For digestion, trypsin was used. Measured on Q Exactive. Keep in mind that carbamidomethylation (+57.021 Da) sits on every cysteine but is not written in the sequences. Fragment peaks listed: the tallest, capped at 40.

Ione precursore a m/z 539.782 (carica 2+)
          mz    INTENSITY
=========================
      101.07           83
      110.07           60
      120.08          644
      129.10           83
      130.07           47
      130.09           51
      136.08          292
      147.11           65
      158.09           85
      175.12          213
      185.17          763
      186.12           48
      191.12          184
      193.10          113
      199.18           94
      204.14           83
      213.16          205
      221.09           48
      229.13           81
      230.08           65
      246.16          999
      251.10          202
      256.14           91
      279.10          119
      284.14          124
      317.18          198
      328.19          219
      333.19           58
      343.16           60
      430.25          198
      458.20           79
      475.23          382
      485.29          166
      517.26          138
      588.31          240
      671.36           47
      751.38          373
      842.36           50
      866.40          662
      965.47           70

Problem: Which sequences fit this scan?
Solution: LVDYLGGDAR (0.99)

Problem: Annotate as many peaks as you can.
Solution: imm Y (136.08), y(1)-NH3 (158.09), y(1) (175.12), a(2) (185.17), b(2) (213.16), y(2)-NH3 (229.13), internal GGD (230.08), y(2) (246.16), internal DY-CO (251.10), internal DY (279.10), b(3) (328.19), internal LGGD (343.16), y(5)-NH3 (458.20), y(5) (475.23), y(6) (588.31), y(7) (751.38), y(8) (866.40), y(9) (965.47)

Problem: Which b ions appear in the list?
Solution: b2 and b3.

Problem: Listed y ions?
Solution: y1, y2, y5, y6, y7, y8 and y9.